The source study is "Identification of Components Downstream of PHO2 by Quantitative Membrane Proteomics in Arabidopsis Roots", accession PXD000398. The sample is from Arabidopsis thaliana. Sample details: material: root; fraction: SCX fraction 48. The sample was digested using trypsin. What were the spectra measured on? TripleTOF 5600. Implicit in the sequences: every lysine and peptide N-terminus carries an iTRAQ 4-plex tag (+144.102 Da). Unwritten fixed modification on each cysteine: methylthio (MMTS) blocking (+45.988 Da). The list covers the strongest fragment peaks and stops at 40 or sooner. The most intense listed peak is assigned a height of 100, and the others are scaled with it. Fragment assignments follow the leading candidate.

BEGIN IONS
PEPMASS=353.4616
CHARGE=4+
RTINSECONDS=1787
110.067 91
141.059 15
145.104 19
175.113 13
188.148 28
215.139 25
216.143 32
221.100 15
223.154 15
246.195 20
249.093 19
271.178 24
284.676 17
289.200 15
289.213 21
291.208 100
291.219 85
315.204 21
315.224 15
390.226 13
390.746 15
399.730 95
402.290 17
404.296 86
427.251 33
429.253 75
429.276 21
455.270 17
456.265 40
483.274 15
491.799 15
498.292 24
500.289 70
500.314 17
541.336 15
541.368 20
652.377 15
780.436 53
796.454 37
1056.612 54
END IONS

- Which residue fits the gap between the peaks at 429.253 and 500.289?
  The gap comes to 71.036. The residue that fits is alanine (A), residue mass 71.037.

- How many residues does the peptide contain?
  A total of 10 residues.

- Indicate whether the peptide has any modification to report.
  No.

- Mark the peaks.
  399.730	y5^2
404.296	y2
291.219	y1
429.253	b3
500.289	b4
780.436	y5-H2O
456.265	y6^2
216.143	b1
188.148	a1
271.178	y3^2
541.368	y3
483.274	b4-NH3
652.377	y4-NH3
491.799	y7^2

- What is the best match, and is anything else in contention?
  AVNALEQHIK
Estimated confidence: firm
Other candidates: none

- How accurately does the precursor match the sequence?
  Theoretical m/z = 353.4631, thus error = -4.3 ppm.

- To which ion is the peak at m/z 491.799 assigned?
  The identity of the m/z 491.799 peak is y7^2: the last 7 residues (ALEQHIK), charge 2+.

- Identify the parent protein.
  UDP-arabinopyranose mutase 2 (RGP2, Q9LFW1), residues 123 to 132 (shared; other genes: 1).